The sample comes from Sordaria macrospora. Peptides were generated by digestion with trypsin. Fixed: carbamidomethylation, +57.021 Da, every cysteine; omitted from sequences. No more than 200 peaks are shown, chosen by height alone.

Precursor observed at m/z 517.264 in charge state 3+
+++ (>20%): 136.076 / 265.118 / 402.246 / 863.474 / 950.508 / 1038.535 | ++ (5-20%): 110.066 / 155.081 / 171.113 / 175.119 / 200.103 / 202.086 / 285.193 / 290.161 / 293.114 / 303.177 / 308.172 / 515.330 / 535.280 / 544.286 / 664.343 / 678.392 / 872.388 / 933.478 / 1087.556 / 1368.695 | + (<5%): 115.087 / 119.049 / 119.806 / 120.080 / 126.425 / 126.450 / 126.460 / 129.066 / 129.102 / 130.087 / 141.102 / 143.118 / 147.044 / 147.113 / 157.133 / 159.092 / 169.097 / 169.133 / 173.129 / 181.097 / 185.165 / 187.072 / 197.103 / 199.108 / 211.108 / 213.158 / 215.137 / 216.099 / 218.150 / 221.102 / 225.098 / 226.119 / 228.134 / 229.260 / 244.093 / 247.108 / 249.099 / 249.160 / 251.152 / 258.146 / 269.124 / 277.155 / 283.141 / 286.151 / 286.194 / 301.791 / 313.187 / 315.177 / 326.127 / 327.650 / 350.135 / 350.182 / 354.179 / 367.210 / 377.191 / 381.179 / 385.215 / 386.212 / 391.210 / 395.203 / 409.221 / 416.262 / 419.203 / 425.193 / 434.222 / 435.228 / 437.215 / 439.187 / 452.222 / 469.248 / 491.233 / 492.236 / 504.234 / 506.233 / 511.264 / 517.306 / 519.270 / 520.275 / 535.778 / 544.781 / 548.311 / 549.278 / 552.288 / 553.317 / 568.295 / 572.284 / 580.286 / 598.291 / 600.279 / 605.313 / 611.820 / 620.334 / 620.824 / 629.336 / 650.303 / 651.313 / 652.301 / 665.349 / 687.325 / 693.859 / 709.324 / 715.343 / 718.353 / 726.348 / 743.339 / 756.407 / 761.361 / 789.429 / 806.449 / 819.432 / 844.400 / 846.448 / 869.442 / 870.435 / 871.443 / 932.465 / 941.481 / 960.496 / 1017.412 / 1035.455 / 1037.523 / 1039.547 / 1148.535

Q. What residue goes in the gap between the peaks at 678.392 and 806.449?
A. The interval measures 128.057 and matches glutamine (Q), residue mass 128.059.

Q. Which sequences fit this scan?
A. YEGIHSGQYLVQR (secure)

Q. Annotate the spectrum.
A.
y1	175.119
y2	303.177
y3	402.246
y4	515.330
y5	678.392
y6	806.449
y7	863.474
y8	950.508
y9	1087.556
y9++	544.286
y11++	629.336
y12++	693.859
b2	293.114
b3	350.135
b5	600.279
b8	872.388
b9	1035.455
b10	1148.535
y2-NH3	286.151
y3-NH3	385.215
y6-NH3	789.429
y7-NH3	846.448
y8-NH3	933.478
y9-H2O++	535.280
y11-H2O++	620.334
y11-NH3++	620.824
y12-H2O	1368.695
a2	265.118
a5	572.284
a8	844.400
prec-H2O+++	511.264
int(GI-CO)	143.118
int(GI)	171.113
int(LV-CO)	185.165
int(EG)	187.072
int(HS-CO)	197.103
int(LV)	213.158
int(HS)	225.098
int(VQ)	228.134
int(YL-CO)	249.160
int(IH)	251.152
int(YL)	277.155
int(GIH)	308.172
int(GIHS)	395.203
int(EGIH)	437.215
imm(Y)	136.076
y9-H2O++ isotope	535.778
Further peaks fit a co-eluting peptide: AGAIPTPANAHLGTEK (3+), giving b2 129.066, y1 147.113, b3 200.103, b4 313.187, y4 434.222, y8 869.442